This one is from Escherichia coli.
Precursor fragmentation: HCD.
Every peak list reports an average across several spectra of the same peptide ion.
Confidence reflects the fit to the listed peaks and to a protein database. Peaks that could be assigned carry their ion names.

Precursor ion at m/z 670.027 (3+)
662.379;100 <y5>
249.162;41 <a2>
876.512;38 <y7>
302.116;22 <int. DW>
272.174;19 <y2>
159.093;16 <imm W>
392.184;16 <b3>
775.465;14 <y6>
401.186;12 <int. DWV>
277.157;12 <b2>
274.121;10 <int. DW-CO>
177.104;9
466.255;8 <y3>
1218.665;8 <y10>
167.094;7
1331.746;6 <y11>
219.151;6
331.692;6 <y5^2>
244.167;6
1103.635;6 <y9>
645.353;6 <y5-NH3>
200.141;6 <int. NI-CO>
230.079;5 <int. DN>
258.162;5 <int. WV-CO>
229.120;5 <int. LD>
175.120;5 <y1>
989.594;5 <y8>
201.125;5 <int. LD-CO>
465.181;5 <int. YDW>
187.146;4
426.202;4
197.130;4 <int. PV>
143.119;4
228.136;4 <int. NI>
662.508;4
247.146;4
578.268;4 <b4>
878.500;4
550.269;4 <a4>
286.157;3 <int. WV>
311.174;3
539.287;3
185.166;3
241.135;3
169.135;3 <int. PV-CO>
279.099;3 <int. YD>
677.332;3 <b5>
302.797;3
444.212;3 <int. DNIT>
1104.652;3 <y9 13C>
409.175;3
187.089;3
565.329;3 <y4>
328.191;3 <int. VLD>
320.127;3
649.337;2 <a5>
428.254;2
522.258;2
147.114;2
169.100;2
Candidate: LYDWVLDNITIPVH[Carbamidomethyl]PR - high
Mods: carbamidomethylation on H14
Elemental formula: C94H142N24O25
Backbone bonds with an ion: 14 of 15
Organism: Escherichia coli
Residues the ladder does not order: L1-Y2